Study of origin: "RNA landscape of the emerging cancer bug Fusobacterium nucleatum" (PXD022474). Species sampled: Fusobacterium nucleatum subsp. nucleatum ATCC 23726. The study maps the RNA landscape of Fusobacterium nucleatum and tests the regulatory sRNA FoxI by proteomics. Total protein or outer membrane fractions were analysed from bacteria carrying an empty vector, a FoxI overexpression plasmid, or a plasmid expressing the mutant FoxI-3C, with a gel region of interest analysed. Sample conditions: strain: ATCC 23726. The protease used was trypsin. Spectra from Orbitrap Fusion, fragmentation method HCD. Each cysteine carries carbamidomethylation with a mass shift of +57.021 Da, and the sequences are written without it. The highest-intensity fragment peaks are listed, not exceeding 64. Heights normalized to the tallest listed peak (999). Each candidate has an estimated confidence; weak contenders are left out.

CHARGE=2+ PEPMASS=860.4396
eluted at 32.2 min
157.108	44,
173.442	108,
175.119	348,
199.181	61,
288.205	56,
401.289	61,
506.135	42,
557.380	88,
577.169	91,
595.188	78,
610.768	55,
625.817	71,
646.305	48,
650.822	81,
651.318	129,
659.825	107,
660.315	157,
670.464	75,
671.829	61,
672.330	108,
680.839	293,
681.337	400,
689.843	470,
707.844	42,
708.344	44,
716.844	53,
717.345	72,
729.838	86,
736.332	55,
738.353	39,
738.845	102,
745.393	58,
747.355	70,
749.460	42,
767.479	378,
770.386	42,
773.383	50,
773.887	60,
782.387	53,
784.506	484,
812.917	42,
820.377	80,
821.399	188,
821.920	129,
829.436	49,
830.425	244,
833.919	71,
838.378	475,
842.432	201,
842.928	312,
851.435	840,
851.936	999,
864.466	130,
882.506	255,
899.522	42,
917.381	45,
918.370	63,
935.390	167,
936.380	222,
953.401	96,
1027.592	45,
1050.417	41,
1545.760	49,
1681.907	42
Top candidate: unknown